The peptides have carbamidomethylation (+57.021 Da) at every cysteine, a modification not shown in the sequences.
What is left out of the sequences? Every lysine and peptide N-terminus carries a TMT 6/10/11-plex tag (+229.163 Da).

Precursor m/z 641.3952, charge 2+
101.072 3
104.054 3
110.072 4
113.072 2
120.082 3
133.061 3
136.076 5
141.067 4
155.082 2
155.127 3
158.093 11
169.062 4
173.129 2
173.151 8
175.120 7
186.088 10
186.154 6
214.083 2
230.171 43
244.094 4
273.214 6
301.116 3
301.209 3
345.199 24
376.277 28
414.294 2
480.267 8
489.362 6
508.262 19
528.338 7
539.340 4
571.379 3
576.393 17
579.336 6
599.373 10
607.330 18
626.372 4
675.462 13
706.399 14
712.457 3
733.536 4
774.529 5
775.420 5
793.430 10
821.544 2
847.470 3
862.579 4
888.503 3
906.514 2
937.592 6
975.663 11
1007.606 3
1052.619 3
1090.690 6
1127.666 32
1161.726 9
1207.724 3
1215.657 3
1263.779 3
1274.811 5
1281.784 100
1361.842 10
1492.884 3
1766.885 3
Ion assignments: 376.277 (y1 +K), 489.362 (y2 +I), 576.393 (y3 +S), 675.462 (y4 +V), 774.529 (y5 +V), 937.592 (y6 +Y), 345.199 (b1 +D), 508.262 (b2 +Y), 607.330 (b3 +V), 706.399 (b4 +V), 793.430 (b5 +S), 906.514 (b6 +I), 775.420 (b5-H2O), 888.503 (b6-H2O), 480.267 (a2), 579.336 (a3), 1281.784 (p), 136.076 (imm Y), 230.171 (tag ion)
Assignment: DYVVSIK
Posterior probability: 0.99
Competing matches: none found
Modified residues: only the fixed ones; Formula: C54[13C]8H102N10[15N]2O16; Calculated mass: 1280.7746 Da; Intensity explained: 59%

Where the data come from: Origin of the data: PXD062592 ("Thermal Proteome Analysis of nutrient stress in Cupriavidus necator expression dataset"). The biological material was derived from Cupriavidus necator H16. The sample: strain: H16; material: cells. Proteins were subjected to digestion with trypsin. These spectra were measured on Q Exactive. Charge deconvolution was applied to those fragments whose charge was readable.